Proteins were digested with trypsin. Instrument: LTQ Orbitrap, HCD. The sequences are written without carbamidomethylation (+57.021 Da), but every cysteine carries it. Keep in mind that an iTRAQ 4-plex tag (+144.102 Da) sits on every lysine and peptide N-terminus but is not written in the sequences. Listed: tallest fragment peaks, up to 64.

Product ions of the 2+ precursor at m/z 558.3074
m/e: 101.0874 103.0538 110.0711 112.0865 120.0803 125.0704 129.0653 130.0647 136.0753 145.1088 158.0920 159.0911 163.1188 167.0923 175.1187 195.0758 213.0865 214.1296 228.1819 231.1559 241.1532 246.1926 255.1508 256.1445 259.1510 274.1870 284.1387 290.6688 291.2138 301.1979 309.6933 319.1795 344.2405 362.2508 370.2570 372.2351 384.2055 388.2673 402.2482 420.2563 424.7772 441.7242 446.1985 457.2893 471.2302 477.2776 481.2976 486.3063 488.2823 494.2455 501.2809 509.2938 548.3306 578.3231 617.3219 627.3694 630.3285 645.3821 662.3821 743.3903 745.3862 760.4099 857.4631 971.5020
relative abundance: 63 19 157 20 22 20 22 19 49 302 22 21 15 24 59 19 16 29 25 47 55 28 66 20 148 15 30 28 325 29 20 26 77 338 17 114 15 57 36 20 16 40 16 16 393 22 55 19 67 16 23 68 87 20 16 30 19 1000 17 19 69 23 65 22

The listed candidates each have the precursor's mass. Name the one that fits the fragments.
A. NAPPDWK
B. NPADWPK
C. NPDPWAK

C, namely NPDPWAK. Looking at matched b and y ions, we get 3 for A, 5 for B and 8 for C.

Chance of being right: 0.99
Annotation:
* 291.2138 = y1
* 362.2508 = y2
* 548.3306 = y3
* 645.3821 = y4
* 760.4099 = y5
* 857.4631 = y6
* 259.1510 = b1
* 471.2302 = b3
* 274.1870 = y1-NH3
* 344.2405 = y2-H2O
* 627.3694 = y4-H2O
* 231.1559 = a1
* 213.0865 = internal-PD
* 256.1445 = internal-PW-CO
* 284.1387 = internal-PW
* 159.0911 = imm. W
* 145.1088 = tag ion